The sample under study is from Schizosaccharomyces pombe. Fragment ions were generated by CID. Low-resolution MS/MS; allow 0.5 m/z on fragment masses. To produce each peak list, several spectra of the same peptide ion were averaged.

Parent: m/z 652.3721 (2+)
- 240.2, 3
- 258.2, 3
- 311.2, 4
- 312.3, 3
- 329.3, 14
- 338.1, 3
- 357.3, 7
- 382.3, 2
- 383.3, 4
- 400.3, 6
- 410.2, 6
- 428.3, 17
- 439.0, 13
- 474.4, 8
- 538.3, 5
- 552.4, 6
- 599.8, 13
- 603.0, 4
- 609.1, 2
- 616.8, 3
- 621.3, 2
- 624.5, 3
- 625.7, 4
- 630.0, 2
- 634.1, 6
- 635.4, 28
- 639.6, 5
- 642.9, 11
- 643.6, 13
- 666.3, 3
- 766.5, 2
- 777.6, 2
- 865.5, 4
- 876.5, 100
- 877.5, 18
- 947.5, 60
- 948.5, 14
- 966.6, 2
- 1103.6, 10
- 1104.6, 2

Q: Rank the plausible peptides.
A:
- VTGVAPLQVTYR, probability 99%

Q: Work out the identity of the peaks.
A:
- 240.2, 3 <b3-H2O>
- 258.2, 3 <b3>
- 311.2, 4 <?>
- 312.3, 3 <?>
- 329.3, 14 <a4>
- 338.1, 3 <y2>
- 357.3, 7 <b4>
- 382.3, 2 <?>
- 383.3, 4 <?>
- 400.3, 6 <a5>
- 410.2, 6 <b5-H2O>
- 428.3, 17 <b5>
- 439.0, 13 <y7 2+>
- 474.4, 8 <y8 2+>
- 538.3, 5 <y4>
- 552.4, 6 <y10 2+>
- 599.8, 13 <?>
- 603.0, 4 <y11 2+>
- 609.1, 2 <?>
- 616.8, 3 <?>
- 621.3, 2 <?>
- 624.5, 3 <?>
- 625.7, 4 <?>
- 630.0, 2 <?>
- 634.1, 6 <?>
- 635.4, 28 <?>
- 639.6, 5 <?>
- 642.9, 11 <?>
- 643.6, 13 <precursor-H2O 2+>
- 666.3, 3 <y5>
- 766.5, 2 <b8>
- 777.6, 2 <?>
- 865.5, 4 <b9>
- 876.5, 100 <y7>
- 877.5, 18 <y7 iso1>
- 947.5, 60 <y8>
- 948.5, 14 <?>
- 966.6, 2 <b10>
- 1103.6, 10 <y10>
- 1104.6, 2 <y10 iso1>